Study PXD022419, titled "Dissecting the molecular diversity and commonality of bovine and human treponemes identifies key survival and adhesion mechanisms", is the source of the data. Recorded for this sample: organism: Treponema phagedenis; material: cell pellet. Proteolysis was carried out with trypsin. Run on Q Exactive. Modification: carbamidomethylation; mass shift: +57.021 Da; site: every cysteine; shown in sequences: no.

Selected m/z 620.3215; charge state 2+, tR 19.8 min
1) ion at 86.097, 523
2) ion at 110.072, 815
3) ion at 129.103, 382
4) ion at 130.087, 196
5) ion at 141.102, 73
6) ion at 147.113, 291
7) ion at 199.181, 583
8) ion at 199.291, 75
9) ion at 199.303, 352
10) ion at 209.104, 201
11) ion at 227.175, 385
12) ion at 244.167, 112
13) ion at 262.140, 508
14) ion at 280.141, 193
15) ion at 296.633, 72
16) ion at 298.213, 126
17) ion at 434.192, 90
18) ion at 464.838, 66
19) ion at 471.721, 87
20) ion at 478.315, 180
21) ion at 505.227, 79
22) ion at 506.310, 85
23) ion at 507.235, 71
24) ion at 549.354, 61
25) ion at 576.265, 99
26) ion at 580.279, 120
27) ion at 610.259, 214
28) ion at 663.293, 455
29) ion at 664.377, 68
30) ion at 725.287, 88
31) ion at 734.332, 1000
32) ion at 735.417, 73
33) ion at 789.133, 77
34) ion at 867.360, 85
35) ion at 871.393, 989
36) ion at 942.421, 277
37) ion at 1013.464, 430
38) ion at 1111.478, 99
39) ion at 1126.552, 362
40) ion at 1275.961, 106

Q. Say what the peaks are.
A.
mz,ion
147.11,y_1
262.14,y_2
434.19,y_4
505.23,y_5
576.27,y_6
663.29,y_7
734.33,y_8
871.39,y_9
942.42,y_10
471.72,y_10^2
1013.46,y_11
507.24,y_11^2
1126.55,y_12
227.18,b_2
298.21,b_3
506.31,b_5
664.38,b_7
735.42,b_8
129.10,y_1-H2O
130.09,y_1-NH3
199.18,a_2
478.32,a_5
209.10,int(AH)
280.14,int(AAH)
86.10,L/I immonium
110.07,H immonium

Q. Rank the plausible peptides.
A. LLAAHASAAGDDK, 0.99